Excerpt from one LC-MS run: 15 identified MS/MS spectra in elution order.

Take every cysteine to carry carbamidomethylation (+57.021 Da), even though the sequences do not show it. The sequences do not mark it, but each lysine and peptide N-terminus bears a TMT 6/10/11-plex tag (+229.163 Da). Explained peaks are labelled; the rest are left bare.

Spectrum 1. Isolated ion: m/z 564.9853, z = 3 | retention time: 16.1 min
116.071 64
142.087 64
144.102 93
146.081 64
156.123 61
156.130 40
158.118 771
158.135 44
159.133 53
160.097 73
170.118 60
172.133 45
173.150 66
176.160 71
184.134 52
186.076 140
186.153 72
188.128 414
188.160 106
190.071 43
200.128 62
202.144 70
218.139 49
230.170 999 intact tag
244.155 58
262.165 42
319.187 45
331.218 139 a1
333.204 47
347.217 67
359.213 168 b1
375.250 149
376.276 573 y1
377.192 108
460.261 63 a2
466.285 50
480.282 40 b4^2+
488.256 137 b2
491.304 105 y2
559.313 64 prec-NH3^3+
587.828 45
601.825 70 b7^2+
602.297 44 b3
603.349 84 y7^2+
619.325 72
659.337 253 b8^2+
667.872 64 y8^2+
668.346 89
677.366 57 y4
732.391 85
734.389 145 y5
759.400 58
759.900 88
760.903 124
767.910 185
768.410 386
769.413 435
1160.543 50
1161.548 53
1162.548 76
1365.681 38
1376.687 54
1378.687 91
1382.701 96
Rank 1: EENKGGEDK (secure, 99%)
Mods: only the fixed ones; Calculated mass: 1691.9299 Da; Precursor mass error: +2.5 ppm; Matched intensity: 37%; From protein: 14-3-3 protein epsilon (Ywhae, P62259); Organism: Mus musculus

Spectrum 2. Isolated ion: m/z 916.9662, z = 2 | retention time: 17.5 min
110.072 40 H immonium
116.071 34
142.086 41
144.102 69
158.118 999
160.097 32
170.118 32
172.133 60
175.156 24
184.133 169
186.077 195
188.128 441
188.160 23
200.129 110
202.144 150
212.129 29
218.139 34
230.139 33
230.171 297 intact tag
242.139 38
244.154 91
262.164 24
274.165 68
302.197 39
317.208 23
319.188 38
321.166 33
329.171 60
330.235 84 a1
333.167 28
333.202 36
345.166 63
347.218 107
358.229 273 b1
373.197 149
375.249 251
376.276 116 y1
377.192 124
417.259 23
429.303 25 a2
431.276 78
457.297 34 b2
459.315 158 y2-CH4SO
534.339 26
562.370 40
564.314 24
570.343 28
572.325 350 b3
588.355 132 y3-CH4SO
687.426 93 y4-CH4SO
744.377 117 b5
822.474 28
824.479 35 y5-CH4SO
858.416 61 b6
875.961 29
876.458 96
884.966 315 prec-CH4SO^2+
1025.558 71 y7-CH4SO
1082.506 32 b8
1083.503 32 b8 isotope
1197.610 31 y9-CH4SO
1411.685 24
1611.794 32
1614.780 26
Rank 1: QVDGDNSHVEM(+15.99)K (secure, 99%)
Mods: oxidation on M11; Calculated mass: 1831.9140 Da; Precursor mass error: +2.1 ppm; Matched intensity: 36%; From protein: Transferrin receptor protein 1 (Tfrc, Q62351); Organism: Mus musculus

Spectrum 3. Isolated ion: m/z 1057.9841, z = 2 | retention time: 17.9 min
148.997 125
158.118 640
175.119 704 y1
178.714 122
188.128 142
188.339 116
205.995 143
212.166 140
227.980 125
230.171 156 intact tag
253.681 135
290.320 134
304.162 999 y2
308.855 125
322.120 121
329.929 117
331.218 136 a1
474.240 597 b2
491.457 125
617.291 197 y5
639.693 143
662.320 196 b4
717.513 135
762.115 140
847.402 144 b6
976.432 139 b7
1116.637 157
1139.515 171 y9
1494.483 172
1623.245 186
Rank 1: EDSTANEHFHTPTDER (probable, 90%)
Mods: only the fixed ones; Calculated mass: 2113.9504 Da; Precursor mass error: +1.5 ppm; Matched intensity: 51%

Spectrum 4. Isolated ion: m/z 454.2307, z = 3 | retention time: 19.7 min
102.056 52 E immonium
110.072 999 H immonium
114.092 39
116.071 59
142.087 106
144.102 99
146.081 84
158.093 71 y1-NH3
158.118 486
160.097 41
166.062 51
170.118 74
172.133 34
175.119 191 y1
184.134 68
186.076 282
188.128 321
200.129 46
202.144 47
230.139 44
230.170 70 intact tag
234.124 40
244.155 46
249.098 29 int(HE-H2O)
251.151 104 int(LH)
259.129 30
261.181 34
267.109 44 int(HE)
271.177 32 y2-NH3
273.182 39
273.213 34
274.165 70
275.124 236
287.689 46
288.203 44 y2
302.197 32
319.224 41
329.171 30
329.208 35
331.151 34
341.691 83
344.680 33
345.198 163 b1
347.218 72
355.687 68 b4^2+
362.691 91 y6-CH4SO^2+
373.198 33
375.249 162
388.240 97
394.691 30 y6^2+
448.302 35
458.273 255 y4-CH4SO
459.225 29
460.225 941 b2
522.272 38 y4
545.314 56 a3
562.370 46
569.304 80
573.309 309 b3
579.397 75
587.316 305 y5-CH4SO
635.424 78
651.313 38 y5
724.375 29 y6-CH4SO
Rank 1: DDLHESM(+15.99)LR (secure, 99%)
Mods: oxidation on M7; Calculated mass: 1359.6656 Da; Precursor mass error: +3.5 ppm; Matched intensity: 53%; From protein: Dystonin (Dst, Q91ZU6); Organism: Mus musculus

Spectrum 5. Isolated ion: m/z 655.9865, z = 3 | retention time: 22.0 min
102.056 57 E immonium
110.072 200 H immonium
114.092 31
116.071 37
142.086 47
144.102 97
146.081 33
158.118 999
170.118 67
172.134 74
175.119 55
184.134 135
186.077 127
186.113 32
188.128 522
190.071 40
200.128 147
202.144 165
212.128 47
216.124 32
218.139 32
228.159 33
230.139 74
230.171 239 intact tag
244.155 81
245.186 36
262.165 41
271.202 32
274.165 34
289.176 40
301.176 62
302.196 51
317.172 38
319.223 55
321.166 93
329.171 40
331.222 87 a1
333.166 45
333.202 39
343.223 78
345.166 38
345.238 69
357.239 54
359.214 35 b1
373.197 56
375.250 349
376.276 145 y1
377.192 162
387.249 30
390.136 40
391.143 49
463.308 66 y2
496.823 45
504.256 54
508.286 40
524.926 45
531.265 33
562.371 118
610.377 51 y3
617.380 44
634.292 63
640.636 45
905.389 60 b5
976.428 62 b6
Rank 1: EEQCEAHNEFSK (probable, 90%)
Mods: only the fixed ones; Calculated mass: 1964.9304 Da; Precursor mass error: +3.7 ppm; Matched intensity: 17%; From protein: A disintegrin and metalloproteinase with thrombospondin motifs 1 (Adamts1, P97857); Organism: Mus musculus

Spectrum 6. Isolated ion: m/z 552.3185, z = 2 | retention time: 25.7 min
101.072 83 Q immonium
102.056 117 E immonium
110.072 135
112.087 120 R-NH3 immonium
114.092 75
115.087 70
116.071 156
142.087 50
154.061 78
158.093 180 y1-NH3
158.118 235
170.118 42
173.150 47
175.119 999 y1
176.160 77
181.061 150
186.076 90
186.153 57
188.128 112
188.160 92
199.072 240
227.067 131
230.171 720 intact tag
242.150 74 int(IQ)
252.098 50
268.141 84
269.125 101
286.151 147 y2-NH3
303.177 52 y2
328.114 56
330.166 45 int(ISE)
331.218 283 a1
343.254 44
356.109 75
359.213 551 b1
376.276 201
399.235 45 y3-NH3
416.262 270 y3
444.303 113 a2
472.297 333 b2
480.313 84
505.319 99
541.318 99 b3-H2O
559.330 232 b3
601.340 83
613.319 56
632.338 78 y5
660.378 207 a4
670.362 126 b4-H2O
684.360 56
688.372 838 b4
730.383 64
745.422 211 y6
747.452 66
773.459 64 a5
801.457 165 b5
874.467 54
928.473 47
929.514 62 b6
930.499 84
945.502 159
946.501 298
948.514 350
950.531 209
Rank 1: EISEIQR (secure, 99%)
Mods: only the fixed ones; Calculated mass: 1102.6185 Da; Precursor mass error: +3.5 ppm; Matched intensity: 60%; From protein: Ubiquitin carboxyl-terminal hydrolase MINDY-2 (Mindy2, Q6PDI6); Organism: Mus musculus

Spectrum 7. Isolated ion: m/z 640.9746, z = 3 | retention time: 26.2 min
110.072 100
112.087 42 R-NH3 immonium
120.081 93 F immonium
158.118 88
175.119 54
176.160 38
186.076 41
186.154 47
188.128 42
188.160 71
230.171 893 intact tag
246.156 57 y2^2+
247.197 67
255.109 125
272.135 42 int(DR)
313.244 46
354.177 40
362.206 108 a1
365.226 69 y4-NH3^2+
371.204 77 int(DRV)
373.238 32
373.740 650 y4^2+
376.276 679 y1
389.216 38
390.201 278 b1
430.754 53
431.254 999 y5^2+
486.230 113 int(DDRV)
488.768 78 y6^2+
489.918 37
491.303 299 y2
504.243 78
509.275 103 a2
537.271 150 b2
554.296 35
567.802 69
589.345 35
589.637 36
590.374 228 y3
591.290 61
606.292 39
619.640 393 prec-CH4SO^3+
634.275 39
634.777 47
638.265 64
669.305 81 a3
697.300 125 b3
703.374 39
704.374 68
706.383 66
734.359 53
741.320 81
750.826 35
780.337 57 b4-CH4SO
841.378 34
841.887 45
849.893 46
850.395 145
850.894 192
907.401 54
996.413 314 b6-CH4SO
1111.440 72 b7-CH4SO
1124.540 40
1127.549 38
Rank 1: CFCM(+15.99)TDDRVDK (secure, 99%)
Mods: oxidation on M4; Calculated mass: 1919.8945 Da; Precursor mass error: +3.9 ppm; Matched intensity: 72%; From protein: Ankyrin-3 (Ank3, G5E8K5); Organism: Mus musculus

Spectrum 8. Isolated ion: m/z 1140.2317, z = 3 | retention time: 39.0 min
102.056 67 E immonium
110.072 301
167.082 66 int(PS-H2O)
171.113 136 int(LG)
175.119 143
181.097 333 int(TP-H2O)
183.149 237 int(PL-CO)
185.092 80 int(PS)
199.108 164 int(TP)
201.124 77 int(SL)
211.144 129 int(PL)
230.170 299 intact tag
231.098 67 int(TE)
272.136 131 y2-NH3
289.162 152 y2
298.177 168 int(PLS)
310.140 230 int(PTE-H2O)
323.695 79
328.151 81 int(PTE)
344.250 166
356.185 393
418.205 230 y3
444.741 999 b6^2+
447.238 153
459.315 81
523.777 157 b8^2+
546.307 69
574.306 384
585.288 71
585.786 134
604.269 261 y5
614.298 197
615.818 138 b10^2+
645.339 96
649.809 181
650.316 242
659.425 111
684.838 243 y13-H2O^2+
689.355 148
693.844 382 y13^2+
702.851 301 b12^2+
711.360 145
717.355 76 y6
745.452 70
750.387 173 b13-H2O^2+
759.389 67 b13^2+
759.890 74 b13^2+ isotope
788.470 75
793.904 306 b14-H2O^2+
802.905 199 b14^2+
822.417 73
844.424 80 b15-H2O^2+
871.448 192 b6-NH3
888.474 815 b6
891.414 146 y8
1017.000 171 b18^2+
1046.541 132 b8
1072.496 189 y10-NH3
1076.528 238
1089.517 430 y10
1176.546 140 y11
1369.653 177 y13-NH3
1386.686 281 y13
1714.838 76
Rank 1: RSNSVDTGPSSSLSTPTEPLSPTSSLGEERN (probable, 90%)
Mods: only the fixed ones; Calculated mass: 3417.6699 Da; Precursor mass error: +1.0 ppm; Matched intensity: 71%; From protein: Glycogen [starch] synthase, muscle (Gys1, Q9Z1E4); Organism: Mus musculus

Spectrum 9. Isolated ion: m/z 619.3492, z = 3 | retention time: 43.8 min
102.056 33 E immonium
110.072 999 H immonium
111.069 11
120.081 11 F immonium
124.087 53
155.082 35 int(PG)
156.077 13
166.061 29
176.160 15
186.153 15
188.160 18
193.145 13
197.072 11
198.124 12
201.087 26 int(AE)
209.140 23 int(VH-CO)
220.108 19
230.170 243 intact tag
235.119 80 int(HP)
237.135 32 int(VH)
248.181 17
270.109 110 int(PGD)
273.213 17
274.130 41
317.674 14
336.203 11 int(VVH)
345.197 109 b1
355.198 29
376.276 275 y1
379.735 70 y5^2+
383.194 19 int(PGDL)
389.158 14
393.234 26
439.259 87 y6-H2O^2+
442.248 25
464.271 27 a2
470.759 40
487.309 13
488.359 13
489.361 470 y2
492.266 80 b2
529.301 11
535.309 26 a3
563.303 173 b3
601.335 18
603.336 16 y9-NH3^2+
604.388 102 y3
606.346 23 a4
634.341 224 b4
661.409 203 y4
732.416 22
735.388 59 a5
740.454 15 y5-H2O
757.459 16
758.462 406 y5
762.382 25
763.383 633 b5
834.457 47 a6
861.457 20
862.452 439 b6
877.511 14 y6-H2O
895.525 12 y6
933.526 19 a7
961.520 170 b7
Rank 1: DFAAEVVHPGDLK (secure, 99%)
Mods: only the fixed ones; Calculated mass: 1855.0245 Da; Precursor mass error: +0.7 ppm; Matched intensity: 90%; From protein: Tyrosine--tRNA ligase, cytoplasmic (Yars1, Q91WQ3); Organism: Mus musculus

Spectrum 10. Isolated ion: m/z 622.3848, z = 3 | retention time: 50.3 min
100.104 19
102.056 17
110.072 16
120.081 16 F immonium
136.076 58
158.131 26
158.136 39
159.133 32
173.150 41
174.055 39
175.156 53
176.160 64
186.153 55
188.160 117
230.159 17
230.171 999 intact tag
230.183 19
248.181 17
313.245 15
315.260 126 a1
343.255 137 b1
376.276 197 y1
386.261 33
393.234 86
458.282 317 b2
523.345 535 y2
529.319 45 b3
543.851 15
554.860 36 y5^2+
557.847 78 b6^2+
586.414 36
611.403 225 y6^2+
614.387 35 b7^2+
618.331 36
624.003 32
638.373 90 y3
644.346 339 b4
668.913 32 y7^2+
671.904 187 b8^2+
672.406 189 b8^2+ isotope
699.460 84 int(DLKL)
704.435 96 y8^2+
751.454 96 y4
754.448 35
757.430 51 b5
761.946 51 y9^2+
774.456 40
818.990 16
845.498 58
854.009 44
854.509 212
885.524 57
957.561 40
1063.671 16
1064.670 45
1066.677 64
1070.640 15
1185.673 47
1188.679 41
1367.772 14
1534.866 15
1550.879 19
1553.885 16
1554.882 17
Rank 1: IDADLKLDFK (secure, 99%)
Mods: only the fixed ones; Calculated mass: 1864.1278 Da; Precursor mass error: +2.5 ppm; Matched intensity: 70%; From protein: GMP reductase 1 (Gmpr, Q9DCZ1); Organism: Mus musculus

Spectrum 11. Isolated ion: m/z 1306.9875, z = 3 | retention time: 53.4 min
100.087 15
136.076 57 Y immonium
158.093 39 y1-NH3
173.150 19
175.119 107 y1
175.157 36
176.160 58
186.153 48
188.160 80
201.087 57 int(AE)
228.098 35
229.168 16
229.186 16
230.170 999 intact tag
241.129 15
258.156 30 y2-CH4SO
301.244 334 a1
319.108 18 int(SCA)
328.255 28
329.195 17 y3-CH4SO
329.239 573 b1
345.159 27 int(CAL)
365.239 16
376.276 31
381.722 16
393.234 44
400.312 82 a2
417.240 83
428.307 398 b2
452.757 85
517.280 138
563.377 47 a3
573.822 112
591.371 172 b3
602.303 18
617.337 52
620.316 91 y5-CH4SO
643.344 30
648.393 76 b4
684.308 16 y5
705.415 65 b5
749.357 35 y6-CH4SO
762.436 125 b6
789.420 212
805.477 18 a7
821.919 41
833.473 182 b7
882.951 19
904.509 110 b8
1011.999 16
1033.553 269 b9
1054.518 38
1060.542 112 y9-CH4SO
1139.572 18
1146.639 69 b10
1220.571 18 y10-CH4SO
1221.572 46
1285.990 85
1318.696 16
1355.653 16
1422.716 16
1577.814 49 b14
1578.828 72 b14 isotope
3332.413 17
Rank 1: VVYGGGAAEISCALAVSQEADKCPTLEQYAM(+15.99)R (probable, 90%)
Mods: oxidation on M31; Calculated mass: 3917.9367 Da; Precursor mass error: +1.0 ppm; Matched intensity: 74%; From protein: T-complex protein 1 subunit epsilon (Cct5, P80316); Organism: Mus musculus

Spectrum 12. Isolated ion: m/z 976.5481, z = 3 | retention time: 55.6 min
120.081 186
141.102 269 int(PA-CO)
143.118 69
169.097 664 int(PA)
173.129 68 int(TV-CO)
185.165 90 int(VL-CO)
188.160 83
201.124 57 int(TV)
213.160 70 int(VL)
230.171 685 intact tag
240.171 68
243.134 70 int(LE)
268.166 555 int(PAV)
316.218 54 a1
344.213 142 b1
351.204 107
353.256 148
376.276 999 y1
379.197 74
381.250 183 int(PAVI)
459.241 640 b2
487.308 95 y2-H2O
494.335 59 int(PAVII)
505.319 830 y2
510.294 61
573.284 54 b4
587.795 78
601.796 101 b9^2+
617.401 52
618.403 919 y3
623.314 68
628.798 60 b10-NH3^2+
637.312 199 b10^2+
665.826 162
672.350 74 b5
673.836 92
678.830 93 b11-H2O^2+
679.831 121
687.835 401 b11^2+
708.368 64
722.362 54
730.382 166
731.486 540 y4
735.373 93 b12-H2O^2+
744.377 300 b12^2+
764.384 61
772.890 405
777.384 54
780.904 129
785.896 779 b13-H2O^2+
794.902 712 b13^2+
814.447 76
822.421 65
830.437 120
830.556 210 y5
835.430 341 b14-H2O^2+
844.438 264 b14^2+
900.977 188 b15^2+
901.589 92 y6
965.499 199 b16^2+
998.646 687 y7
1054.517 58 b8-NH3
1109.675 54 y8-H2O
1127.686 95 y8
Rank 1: NDGGVRENMATLTVLEPAVIIEK (secure, 99%)
Mods: only the fixed ones; Calculated mass: 2926.6203 Da; Precursor mass error: +0.7 ppm; Matched intensity: 82%; From protein: Titin (Ttn, A2ASS6); Organism: Mus musculus

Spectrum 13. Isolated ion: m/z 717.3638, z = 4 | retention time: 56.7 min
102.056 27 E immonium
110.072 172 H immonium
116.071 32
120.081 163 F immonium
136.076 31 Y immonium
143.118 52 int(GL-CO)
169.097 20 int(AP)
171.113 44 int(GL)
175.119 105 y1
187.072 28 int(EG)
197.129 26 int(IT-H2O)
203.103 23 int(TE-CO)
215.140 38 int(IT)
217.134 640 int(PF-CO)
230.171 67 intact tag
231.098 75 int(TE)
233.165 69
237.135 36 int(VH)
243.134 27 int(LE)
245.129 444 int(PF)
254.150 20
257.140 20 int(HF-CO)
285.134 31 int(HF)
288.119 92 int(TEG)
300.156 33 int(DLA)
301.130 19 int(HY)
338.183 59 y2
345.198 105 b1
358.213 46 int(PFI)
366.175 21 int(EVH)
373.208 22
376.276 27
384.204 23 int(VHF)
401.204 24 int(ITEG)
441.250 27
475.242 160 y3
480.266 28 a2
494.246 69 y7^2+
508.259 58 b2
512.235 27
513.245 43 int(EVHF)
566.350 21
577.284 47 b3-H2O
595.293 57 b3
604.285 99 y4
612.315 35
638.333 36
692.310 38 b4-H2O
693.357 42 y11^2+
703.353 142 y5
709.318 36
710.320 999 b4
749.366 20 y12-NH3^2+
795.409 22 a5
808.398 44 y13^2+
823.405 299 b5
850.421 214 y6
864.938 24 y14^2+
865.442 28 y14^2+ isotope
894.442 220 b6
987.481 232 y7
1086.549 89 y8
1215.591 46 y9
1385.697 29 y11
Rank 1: DYSDLAPFITEGLEVHFVEHYR (secure, 99%)
Mods: only the fixed ones; Calculated mass: 2865.4176 Da; Precursor mass error: +2.9 ppm; Matched intensity: 94%; From protein: Lon protease homolog, mitochondrial (Lonp1, Q8CGK3); Organism: Mus musculus

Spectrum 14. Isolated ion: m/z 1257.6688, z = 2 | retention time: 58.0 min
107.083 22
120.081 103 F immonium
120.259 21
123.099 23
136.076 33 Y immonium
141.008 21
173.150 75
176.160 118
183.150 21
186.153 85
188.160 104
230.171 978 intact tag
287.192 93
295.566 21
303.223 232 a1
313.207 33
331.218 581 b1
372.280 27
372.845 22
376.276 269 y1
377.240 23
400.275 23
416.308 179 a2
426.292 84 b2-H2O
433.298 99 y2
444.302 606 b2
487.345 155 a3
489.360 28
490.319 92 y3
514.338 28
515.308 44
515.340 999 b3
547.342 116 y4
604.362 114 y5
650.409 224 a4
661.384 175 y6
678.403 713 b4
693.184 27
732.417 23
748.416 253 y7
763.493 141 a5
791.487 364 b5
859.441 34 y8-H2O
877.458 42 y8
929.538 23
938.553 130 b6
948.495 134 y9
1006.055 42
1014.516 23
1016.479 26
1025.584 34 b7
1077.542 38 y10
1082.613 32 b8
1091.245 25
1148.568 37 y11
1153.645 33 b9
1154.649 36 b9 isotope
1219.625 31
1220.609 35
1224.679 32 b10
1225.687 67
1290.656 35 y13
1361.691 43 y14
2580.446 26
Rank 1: TLAYLFSGAAAAAEAESGGGGGK (secure, 99%)
Mods: only the fixed ones; Calculated mass: 2513.3168 Da; Precursor mass error: +2.5 ppm; Matched intensity: 86%; From protein: Myosin-1 (Myh1, Q5SX40); Organism: Mus musculus

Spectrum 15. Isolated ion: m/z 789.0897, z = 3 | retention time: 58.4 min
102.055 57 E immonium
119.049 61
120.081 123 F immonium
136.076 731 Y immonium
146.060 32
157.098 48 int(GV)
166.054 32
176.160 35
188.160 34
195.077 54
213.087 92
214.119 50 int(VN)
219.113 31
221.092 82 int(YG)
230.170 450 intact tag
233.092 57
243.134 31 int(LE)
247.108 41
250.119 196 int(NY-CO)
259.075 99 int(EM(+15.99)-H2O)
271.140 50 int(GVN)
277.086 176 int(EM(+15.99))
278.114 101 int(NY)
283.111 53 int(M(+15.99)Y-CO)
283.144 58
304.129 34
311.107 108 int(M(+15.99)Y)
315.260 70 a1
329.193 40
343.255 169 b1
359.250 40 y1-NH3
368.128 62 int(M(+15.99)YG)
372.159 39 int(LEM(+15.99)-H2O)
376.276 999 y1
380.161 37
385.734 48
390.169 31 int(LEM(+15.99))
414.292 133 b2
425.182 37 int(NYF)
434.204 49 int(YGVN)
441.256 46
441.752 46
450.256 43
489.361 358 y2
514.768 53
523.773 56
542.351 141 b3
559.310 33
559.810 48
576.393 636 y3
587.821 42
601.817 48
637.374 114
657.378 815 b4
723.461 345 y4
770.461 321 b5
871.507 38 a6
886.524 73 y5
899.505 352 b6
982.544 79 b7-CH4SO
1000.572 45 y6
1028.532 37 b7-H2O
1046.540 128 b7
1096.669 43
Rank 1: IAQDLEM(+15.99)YGVNYFSIK (secure, 99%)
Mods: oxidation on M7; Calculated mass: 2364.2441 Da; Precursor mass error: +1.3 ppm; Matched intensity: 85%; From protein: Moesin (Msn, P26041); Organism: Mus musculus

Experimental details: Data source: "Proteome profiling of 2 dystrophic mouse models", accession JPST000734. The sample is from Mus musculus. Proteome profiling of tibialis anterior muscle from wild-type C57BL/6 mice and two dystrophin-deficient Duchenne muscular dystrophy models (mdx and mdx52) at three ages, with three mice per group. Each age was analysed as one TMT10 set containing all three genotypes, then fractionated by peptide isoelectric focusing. Experimental condition: strain: C57BL/6 background; material: tibialis anterior muscle; health: mixed: healthy and Duchenne muscular dystrophy models; time: 80 weeks of age; multiplexed genotypes: wild type, mdx, mdx52 (3 mice each); fraction: IEF fraction 43. Proteolytic enzyme: trypsin. Spectra were acquired by HCD fragmentation; the instrument was Q Exactive.